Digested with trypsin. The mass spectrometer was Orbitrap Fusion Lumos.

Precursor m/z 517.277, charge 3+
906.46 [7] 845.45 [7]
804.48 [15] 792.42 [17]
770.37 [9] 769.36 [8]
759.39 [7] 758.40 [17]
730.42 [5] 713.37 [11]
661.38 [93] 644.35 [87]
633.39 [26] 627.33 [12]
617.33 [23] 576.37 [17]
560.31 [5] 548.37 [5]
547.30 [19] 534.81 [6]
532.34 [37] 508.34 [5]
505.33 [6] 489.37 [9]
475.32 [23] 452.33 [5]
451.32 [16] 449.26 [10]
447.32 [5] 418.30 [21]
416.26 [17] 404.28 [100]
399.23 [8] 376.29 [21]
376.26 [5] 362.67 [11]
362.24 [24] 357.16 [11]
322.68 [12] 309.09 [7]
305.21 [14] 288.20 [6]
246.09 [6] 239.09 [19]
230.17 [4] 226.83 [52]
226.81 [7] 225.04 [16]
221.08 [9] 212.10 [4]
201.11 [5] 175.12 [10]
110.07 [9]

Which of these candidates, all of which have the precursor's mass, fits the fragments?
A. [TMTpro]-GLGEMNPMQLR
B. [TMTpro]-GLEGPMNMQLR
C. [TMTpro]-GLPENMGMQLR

Option A: [TMTpro]-GLGEMNPMQLR. b and y ions with a match: 13 for A, 7 for B and 6 for C.

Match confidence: 0.99
Annotated peaks: 175.12 y1, 212.10 int. NP, 246.09 int. MN, 288.20 y2, 305.21 tag ion, 322.68 y5++, 357.16 int. PMQ, 362.24 b1, 399.23 y3-NH3, 416.26 y3, 447.32 a2, 475.32 b2, 532.34 b3, 547.30 y4, 627.33 y5-NH3, 633.39 a4, 644.35 y5, 661.38 b4, 758.40 y6, 792.42 b5, 906.46 b6